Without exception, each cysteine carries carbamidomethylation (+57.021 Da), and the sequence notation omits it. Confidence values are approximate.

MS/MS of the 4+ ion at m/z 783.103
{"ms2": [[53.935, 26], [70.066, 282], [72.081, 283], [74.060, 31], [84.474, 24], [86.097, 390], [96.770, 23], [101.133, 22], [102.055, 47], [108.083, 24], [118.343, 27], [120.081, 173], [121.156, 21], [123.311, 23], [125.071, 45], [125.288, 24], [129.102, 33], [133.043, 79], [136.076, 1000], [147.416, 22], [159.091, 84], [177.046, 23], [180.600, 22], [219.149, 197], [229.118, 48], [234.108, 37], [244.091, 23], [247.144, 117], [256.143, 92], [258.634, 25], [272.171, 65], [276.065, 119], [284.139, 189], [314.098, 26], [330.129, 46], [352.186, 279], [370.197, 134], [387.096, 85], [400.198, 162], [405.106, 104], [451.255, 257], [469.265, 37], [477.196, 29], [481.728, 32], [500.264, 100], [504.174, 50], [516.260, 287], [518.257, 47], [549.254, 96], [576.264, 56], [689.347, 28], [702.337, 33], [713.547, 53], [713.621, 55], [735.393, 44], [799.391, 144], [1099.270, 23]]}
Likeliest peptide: FVDDVLMNGEGMKDIVECDYPWPM(+15.99)PR, 0.90
Modified residues: oxidation on M24
Molecular formula: C137H205N33O43S4
Theoretical neutral mass: 3128.3752 Da
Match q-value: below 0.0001
Source protein: Glucose-methanol-choline oxidoreductase (CNAG_05258, J9VS38)
Protein's organism: Cryptococcus neoformans
Fragment assignments: 70.066 is immonium P, 72.081 is immonium V, 86.097 is immonium L/I, 102.055 is immonium E, 120.081 is immonium F, 133.043 is immonium C(cam), 136.076 is immonium Y, 159.091 is immonium W, 219.149 is a2, 229.118 is int. DI, 244.091 is int. GEG, 247.144 is b2, 256.143 is int. PW-CO, 258.634 is y4^2, 272.171 is y2, 276.065 is int. CD, 284.139 is int. PW, 330.129 is int. VDD, 387.096 is int. ECD-H2O, 400.198 is y6^2, 405.106 is int. ECD, 477.196 is b4, 481.728 is y7^2, 504.174 is int. VECD, 516.260 is y4, 576.264 is b5, 689.347 is b6, 702.337 is y5, 735.393 is y6-CH4SO, 799.391 is y6

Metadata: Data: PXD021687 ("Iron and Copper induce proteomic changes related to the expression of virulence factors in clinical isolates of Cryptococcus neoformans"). The sample material stems from Cryptococcus neoformans VNI. The sample: strain: clinical isolate 2807 (VNI); material: cytoplasmic protein extract of yeast cells; medium: minimal medium. Enzyme used for proteolysis: trypsin. Instrument used: Q Exactive HF.